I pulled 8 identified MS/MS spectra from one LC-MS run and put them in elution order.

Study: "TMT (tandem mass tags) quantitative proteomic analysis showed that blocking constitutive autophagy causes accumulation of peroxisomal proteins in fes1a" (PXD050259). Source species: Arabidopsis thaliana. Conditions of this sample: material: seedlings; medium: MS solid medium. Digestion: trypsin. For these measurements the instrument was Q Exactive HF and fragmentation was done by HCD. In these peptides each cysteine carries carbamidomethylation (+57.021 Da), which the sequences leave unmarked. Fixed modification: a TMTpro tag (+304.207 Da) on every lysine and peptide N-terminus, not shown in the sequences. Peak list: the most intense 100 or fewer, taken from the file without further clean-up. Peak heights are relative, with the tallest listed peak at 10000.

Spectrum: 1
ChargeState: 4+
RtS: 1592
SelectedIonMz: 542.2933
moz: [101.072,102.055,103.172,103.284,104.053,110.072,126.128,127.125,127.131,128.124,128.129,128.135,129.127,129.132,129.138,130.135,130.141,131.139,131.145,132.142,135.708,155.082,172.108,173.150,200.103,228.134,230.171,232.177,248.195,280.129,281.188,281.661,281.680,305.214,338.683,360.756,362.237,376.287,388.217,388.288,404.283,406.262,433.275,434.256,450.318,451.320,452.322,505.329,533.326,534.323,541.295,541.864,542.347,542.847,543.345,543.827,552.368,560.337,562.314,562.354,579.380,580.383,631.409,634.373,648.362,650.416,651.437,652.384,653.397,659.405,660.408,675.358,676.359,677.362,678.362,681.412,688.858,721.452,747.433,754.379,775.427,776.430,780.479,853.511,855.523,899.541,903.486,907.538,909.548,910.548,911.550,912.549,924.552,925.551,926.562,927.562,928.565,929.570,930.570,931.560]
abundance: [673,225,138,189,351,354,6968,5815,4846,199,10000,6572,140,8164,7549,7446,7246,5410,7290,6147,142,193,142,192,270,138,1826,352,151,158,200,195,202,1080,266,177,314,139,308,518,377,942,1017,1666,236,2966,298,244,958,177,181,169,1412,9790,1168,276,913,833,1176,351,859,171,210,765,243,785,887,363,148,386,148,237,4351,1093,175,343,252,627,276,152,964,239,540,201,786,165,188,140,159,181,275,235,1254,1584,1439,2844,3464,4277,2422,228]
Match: TPGVMGTHDEETRK
Match confidence: strong
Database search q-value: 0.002; Neutral mass: 2165.144 Da
Labelled peaks: 102.055 is imm E, 104.053 is imm M, 110.072 is imm H, 126.128 is tag reporter, 127.125 is tag reporter, 127.131 is tag reporter, 128.124 is tag reporter, 128.129 is tag reporter, 128.135 is tag reporter, 129.127 is tag reporter, 129.132 is tag reporter, 129.138 is tag reporter, 130.135 is tag reporter, 130.141 is tag reporter, 131.139 is tag reporter, 131.145 is tag reporter, 132.142 is tag reporter, 305.214 is intact tag, 406.262 is b1, 451.320 is y1, 452.322 is y1 isotope, 560.337 is b3, 631.409 is a4, 659.405 is b4, 660.408 is b4 isotope, 688.858 is y9^2+, 754.379 is y10^2+
Probable second peptide in the scan: GAENVQAAQK/3 at m/z 541.98, with 433.275 is b2, 562.314 is b3, 579.380 is y2, 650.416 is y3, 676.359 is b4, 721.452 is y4, 775.427 is b5, 903.486 is b6

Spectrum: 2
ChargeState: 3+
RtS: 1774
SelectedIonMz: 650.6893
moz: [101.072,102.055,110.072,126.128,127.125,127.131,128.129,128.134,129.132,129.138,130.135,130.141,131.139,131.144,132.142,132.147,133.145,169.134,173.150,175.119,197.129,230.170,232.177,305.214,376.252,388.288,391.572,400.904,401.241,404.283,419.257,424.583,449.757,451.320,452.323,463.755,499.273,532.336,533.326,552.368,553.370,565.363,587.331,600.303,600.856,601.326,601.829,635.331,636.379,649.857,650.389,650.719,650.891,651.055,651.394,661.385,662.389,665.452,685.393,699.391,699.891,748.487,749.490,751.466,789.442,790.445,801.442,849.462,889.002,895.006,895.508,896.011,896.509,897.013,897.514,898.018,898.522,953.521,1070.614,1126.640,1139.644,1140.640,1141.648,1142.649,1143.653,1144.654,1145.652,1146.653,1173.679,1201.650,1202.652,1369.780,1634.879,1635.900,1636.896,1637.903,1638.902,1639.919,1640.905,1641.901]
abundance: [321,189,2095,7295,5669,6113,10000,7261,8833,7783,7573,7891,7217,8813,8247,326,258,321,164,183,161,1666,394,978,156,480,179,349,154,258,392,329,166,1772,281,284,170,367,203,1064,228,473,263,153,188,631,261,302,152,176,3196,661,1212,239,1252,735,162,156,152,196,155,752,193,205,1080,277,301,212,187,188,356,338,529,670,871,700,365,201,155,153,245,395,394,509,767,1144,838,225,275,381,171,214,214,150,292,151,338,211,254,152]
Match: NIEQHASDSVNK
Match confidence: very strong
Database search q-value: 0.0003; Neutral mass: 1949.046 Da
Labelled peaks: 101.072 is imm Q, 102.055 is imm E, 110.072 is imm H, 126.128 is tag reporter, 127.125 is tag reporter, 127.131 is tag reporter, 128.129 is tag reporter, 128.134 is tag reporter, 129.132 is tag reporter, 129.138 is tag reporter, 130.135 is tag reporter, 130.141 is tag reporter, 131.139 is tag reporter, 131.144 is tag reporter, 132.142 is tag reporter, 132.147 is tag reporter, 133.145 is tag reporter, 305.214 is intact tag, 419.257 is b1, 451.320 is y1, 452.323 is y1 isotope, 463.755 is b5^2+, 499.273 is b6^2+, 532.336 is b2, 565.363 is y2, 600.303 is b8^2+, 661.385 is b3, 662.389 is b3 isotope, 751.466 is y4, 789.442 is b4, 790.445 is b4 isotope, 849.462 is y5-NH3, 953.521 is y6

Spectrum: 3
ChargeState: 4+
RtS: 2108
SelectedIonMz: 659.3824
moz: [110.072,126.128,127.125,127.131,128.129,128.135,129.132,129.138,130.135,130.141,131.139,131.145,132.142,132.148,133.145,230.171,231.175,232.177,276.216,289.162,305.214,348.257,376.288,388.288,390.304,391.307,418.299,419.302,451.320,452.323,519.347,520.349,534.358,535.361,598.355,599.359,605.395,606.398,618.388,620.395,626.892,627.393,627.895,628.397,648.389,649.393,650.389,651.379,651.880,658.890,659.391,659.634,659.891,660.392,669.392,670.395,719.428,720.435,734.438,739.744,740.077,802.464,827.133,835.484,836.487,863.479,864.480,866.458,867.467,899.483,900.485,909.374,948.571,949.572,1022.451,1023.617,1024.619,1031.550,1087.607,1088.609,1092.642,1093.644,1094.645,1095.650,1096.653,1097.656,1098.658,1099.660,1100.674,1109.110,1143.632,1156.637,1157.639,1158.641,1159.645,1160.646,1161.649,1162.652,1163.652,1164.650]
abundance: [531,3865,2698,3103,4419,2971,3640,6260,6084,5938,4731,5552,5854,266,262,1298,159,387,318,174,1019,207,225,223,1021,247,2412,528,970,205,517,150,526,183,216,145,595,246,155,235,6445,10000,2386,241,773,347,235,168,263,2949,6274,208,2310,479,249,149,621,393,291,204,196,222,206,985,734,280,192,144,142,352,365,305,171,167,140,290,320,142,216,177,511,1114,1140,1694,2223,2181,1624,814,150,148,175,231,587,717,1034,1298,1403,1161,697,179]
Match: IPTGVHEEDKDTKPR
Match confidence: strong
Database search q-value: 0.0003; Protein: FAM10 family protein At4g22670 (At4g22670, Q93YR3); Protein positions: 42-56; Protein's organism: Arabidopsis thaliana; Neutral mass: 2633.500 Da
Labelled peaks: 110.072 is imm H, 126.128 is tag reporter, 127.125 is tag reporter, 127.131 is tag reporter, 128.129 is tag reporter, 128.135 is tag reporter, 129.132 is tag reporter, 129.138 is tag reporter, 130.135 is tag reporter, 130.141 is tag reporter, 131.139 is tag reporter, 131.145 is tag reporter, 132.142 is tag reporter, 132.148 is tag reporter, 133.145 is tag reporter, 305.214 is intact tag, 390.304 is a1, 391.307 is a1 isotope, 418.299 is b1, 419.302 is b1 isotope, 734.438 is y7^2+, 739.744 is y14^3+, 740.077 is y14^3+ isotope, 863.479 is y9^2+, 1109.110 is y14^2+

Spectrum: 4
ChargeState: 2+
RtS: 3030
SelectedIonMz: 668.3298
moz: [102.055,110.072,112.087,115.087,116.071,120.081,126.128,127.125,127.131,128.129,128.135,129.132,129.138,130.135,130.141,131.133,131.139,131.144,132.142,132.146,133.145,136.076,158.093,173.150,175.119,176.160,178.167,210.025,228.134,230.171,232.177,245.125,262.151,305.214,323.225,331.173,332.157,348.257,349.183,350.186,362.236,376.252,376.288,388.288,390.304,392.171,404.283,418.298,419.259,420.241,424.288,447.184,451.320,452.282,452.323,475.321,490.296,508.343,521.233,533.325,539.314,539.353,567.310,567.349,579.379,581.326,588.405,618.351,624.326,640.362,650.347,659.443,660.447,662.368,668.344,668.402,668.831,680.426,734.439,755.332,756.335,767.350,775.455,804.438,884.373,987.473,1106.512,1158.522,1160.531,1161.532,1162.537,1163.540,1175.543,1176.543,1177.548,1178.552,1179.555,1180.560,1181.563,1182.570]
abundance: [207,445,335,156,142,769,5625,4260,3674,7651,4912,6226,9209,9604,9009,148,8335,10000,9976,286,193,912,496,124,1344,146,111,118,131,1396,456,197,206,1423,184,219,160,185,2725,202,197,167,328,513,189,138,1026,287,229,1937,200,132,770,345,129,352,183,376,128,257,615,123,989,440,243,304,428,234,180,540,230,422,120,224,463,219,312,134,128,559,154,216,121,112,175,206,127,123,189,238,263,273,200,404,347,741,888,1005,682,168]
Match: FESFGDSSR
Match confidence: very strong
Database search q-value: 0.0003; Neutral mass: 1334.645 Da
Labelled peaks: 102.055 is imm E, 112.087 is imm R-NH3, 120.081 is imm F, 126.128 is tag reporter, 127.125 is tag reporter, 127.131 is tag reporter, 128.129 is tag reporter, 128.135 is tag reporter, 129.132 is tag reporter, 129.138 is tag reporter, 130.135 is tag reporter, 130.141 is tag reporter, 131.133 is tag reporter, 131.139 is tag reporter, 131.144 is tag reporter, 132.142 is tag reporter, 132.146 is tag reporter, 133.145 is tag reporter, 158.093 is y1-NH3, 175.119 is y1, 245.125 is y2-NH3, 262.151 is y2, 305.214 is intact tag, 331.173 is y3-H2O, 332.157 is y3-NH3, 349.183 is y3, 350.186 is y3 isotope, 424.288 is a1, 447.184 is y4-NH3, 452.282 is b1, 521.233 is y5, 581.326 is b2, 640.362 is a3, 650.347 is b3-H2O, 755.332 is y7, 756.335 is y7 isotope, 884.373 is y8, 987.473 is b6, 1161.532 is b8, 1162.537 is b8 isotope, 1163.540 is b8 2nd isotope

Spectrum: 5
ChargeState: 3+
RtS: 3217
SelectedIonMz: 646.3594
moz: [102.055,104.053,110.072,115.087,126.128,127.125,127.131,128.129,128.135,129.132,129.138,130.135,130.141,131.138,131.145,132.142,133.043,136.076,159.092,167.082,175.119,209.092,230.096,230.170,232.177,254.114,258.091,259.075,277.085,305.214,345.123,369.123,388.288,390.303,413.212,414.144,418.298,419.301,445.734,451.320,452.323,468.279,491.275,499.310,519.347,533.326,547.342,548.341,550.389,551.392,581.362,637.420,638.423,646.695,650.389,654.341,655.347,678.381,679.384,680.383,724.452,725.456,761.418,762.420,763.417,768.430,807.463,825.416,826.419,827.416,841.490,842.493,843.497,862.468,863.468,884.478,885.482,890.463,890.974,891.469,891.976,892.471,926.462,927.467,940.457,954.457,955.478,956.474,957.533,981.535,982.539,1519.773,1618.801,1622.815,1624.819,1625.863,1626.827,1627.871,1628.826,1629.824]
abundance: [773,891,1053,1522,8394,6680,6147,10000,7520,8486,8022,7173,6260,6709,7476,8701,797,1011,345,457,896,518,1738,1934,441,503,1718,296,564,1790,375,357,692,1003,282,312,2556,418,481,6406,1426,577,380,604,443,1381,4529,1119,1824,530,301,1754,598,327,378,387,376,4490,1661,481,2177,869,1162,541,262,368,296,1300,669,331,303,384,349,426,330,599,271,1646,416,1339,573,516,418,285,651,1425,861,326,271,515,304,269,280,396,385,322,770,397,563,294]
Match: LYEDDINKYR
Match confidence: strong
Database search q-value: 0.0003; Neutral mass: 1936.056 Da
Labelled peaks: 102.055 is imm E, 126.128 is tag reporter, 127.125 is tag reporter, 127.131 is tag reporter, 128.129 is tag reporter, 128.135 is tag reporter, 129.132 is tag reporter, 129.138 is tag reporter, 130.135 is tag reporter, 130.141 is tag reporter, 131.138 is tag reporter, 131.145 is tag reporter, 132.142 is tag reporter, 136.076 is imm Y, 175.119 is y1, 305.214 is intact tag, 390.303 is a1, 418.298 is b1, 419.301 is b1 isotope, 499.310 is y5^2+, 581.362 is b2, 940.457 is b5, 1519.773 is y9
Probable second peptide in the scan: LEM(ox)MEPCSSVK/3 at m/z 645.67, with 451.320 is y1, 547.342 is b2, 550.389 is y2, 637.420 is y3, 724.452 is y4, 825.416 is b4, 884.478 is y5, 954.457 is b5, 981.535 is y6

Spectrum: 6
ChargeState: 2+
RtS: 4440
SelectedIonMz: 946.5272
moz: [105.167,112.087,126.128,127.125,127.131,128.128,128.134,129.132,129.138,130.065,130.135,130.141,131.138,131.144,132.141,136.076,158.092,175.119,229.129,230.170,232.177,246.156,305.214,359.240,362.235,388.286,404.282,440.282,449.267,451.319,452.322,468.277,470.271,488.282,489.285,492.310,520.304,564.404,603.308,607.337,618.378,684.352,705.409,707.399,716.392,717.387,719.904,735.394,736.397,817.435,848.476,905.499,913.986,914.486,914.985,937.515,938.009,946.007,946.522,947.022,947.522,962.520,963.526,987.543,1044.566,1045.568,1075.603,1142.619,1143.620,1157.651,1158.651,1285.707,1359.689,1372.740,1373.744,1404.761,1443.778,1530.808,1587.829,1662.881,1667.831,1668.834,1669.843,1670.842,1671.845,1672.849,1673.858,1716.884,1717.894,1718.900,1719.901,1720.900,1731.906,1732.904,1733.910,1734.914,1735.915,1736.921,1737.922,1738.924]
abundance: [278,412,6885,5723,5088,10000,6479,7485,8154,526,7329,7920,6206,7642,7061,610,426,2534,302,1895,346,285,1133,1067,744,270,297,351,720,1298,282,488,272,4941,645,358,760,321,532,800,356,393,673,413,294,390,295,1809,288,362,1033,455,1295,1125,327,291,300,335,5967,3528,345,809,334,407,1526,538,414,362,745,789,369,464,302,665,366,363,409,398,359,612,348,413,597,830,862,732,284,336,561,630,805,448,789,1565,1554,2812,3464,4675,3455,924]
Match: GSASQIGGLTLDELAR
Match confidence: very strong
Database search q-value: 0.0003; Neutral mass: 1891.040 Da
Labelled peaks: 112.087 is imm R-NH3, 126.128 is tag reporter, 127.125 is tag reporter, 127.131 is tag reporter, 128.128 is tag reporter, 128.134 is tag reporter, 129.132 is tag reporter, 129.138 is tag reporter, 130.135 is tag reporter, 130.141 is tag reporter, 131.138 is tag reporter, 131.144 is tag reporter, 132.141 is tag reporter, 158.092 is y1-NH3, 175.119 is y1, 229.129 is y2-NH3, 246.156 is y2, 305.214 is intact tag, 359.240 is y3, 362.235 is b1, 449.267 is b2, 470.271 is y4-H2O, 488.282 is y4, 489.285 is y4 isotope, 492.310 is a3, 520.304 is b3, 603.308 is y5, 607.337 is b4, 707.399 is a5, 716.392 is y6, 717.387 is b5-H2O, 735.394 is b5, 736.397 is b5 isotope, 817.435 is y7, 848.476 is b6, 905.499 is b7, 937.515 is parent-H2O^2+, 938.009 is parent-H2O^2+ isotope, 946.522 is parent^2+, 947.022 is parent^2+ isotope, 947.522 is parent^2+ 2nd isotope, 962.520 is b8, 963.526 is b8 isotope, 987.543 is y9, 1044.566 is y10, 1045.568 is y10 isotope, 1075.603 is b9, 1157.651 is y11, 1158.651 is y11 isotope, 1285.707 is y12, 1372.740 is y13, 1373.744 is y13 isotope, 1404.761 is b12, 1443.778 is y14, 1530.808 is y15

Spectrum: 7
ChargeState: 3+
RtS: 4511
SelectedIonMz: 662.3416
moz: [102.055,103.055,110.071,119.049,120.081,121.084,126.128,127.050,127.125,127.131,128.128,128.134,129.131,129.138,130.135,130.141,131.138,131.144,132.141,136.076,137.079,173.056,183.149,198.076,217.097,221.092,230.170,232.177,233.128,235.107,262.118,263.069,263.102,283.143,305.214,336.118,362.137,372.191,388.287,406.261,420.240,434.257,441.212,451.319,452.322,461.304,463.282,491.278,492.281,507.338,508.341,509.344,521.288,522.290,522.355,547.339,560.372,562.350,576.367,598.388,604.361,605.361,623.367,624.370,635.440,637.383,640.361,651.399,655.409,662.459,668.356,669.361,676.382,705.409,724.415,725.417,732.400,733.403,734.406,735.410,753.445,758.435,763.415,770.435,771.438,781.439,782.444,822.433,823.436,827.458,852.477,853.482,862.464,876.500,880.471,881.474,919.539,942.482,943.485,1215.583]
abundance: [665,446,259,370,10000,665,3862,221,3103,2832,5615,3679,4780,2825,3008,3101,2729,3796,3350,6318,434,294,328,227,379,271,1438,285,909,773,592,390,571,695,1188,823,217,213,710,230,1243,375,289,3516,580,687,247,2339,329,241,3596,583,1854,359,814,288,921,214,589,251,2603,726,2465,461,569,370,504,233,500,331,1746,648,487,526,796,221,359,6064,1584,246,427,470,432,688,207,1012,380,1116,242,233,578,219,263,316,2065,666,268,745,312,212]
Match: DAIEFYGDFDGK
Match confidence: very strong
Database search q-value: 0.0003; Neutral mass: 1984.003 Da
Labelled peaks: 102.055 is imm E, 120.081 is imm F, 121.084 is imm F isotope, 126.128 is tag reporter, 127.125 is tag reporter, 127.131 is tag reporter, 128.128 is tag reporter, 128.134 is tag reporter, 129.131 is tag reporter, 129.138 is tag reporter, 130.135 is tag reporter, 130.141 is tag reporter, 131.138 is tag reporter, 131.144 is tag reporter, 132.141 is tag reporter, 136.076 is imm Y, 137.079 is imm Y isotope, 173.056 is internal-GD, 221.092 is internal-YG, 235.107 is internal-DF-CO, 263.102 is internal-DF, 305.214 is intact tag, 336.118 is internal-YGD, 420.240 is b1, 451.319 is y1, 452.322 is y1 isotope, 463.282 is a2, 491.278 is b2, 492.281 is b2 isotope, 508.341 is y2, 509.344 is y2 isotope, 576.367 is a3, 604.361 is b3, 605.361 is b3 isotope, 623.367 is y3, 624.370 is y3 isotope, 705.409 is a4, 733.403 is b4, 734.406 is b4 isotope, 735.410 is b4 2nd isotope, 770.435 is y4, 771.438 is y4 isotope, 852.477 is a5, 853.482 is a5 isotope, 862.464 is b5-H2O, 880.471 is b5, 881.474 is b5 isotope, 942.482 is y6, 943.485 is y6 isotope, 1215.583 is b8

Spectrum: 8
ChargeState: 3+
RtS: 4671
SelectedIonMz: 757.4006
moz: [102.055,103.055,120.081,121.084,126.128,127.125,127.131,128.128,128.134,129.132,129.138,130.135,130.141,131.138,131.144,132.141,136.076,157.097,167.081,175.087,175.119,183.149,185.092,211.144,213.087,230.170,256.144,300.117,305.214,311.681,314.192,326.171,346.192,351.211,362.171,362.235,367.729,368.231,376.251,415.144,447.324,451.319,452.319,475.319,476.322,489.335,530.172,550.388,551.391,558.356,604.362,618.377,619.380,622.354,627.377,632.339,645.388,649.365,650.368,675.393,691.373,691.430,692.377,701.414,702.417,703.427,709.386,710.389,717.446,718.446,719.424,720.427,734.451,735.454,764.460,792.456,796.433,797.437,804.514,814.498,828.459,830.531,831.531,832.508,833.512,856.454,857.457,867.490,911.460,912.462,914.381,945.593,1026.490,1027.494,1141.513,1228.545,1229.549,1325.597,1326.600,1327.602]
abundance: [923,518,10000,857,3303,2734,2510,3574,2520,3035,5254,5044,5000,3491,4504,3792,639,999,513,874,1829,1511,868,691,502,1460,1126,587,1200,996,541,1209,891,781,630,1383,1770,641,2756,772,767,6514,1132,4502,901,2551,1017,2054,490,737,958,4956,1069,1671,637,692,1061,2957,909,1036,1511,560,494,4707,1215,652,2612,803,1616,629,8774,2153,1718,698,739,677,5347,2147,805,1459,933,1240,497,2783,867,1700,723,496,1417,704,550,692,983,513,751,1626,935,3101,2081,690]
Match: ALETILPSDDDFPYTIR
Match confidence: very strong
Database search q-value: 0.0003; Neutral mass: 2269.180 Da
Labelled peaks: 102.055 is imm E, 120.081 is imm F, 121.084 is imm F isotope, 126.128 is tag reporter, 127.125 is tag reporter, 127.131 is tag reporter, 128.128 is tag reporter, 128.134 is tag reporter, 129.132 is tag reporter, 129.138 is tag reporter, 130.135 is tag reporter, 130.141 is tag reporter, 131.138 is tag reporter, 131.144 is tag reporter, 132.141 is tag reporter, 136.076 is imm Y, 157.097 is internal-PS-CO, 167.081 is internal-PS-H2O, 175.119 is y1, 183.149 is internal-LP-CO, 185.092 is internal-PS, 211.144 is internal-LP, 300.117 is internal-PSD, 305.214 is intact tag, 362.171 is internal-PYT, 376.251 is b1, 415.144 is internal-PSDD, 489.335 is b2, 530.172 is internal-PSDDD, 618.377 is b3, 619.380 is b3 isotope, 632.339 is y5-NH3, 649.365 is y5, 650.368 is y5 isotope, 691.430 is a4, 701.414 is b4-H2O, 702.417 is b4-H2O isotope, 719.424 is b4, 720.427 is b4 isotope, 796.433 is y6, 797.437 is y6 isotope, 804.514 is a5, 814.498 is b5-H2O, 832.508 is b5, 833.512 is b5 isotope, 911.460 is y7, 912.462 is y7 isotope, 945.593 is b6, 1026.490 is y8, 1027.494 is y8 isotope, 1141.513 is y9, 1228.545 is y10, 1229.549 is y10 isotope, 1325.597 is y11, 1326.600 is y11 isotope, 1327.602 is y11 2nd isotope